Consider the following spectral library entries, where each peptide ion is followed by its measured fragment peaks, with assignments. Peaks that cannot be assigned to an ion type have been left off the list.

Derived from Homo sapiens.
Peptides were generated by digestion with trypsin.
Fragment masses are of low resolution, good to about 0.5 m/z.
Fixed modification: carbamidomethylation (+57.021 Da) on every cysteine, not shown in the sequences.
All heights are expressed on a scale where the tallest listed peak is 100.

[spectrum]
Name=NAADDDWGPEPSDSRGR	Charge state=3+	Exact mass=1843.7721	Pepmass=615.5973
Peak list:
158.05 <54> <a2>,
175.10 <25> <y1>,
186.09 <42> <b2>,
229.12 <28> <a3>,
240.07 <12> <b3-NH3>,
475.29 <21> <y4>,
500.74 <25> <y9++>,
529.26 <75> <y10++>,
553.74 <12> <y15+++>,
622.31 <74> <y11++>,
679.73 <26> <y12++>,
737.55 <39> <y13++>,
774.32 <30> <y7>,
794.76 <49> <y14++>,
799.28 <12> <b15-NH3++>,
830.30 <100> <y15++>
Confidence: 0.99